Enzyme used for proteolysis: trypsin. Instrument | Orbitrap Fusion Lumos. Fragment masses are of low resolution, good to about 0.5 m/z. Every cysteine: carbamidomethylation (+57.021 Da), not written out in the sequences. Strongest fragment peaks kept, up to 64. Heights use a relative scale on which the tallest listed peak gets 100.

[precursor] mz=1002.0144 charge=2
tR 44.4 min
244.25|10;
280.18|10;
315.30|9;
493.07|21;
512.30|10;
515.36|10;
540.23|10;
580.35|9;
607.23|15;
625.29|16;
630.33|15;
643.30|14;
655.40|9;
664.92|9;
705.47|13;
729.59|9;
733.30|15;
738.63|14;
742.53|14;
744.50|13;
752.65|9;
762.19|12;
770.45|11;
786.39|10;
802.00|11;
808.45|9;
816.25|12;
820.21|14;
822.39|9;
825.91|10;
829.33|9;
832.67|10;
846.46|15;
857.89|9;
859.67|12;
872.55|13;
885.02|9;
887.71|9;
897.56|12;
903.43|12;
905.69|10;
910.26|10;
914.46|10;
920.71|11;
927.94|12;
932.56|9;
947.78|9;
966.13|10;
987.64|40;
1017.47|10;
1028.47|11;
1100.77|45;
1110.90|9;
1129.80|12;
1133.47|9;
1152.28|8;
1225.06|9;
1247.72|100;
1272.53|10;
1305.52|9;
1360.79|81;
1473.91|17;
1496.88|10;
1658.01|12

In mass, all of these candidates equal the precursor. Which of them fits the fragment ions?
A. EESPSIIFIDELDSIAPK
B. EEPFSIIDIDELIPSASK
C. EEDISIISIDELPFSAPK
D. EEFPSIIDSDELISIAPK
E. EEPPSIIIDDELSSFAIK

Answer: A (EESPSIIFIDELDSIAPK).

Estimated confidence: 99%
Matched peaks: y2 +PK at 244.25; y3 +A at 315.30; y5 +SI at 515.36; y6 +D at 630.33; y8 +EL at 872.55; y9 +D at 987.64; y10 +I at 1100.77; y11 +F at 1247.72; y12 +I at 1360.79; y13 +I at 1473.91; y15 +PS at 1658.01; b6 at 643.30; b8 +IF at 903.43; b5-H2O at 512.30; b6-H2O at 625.29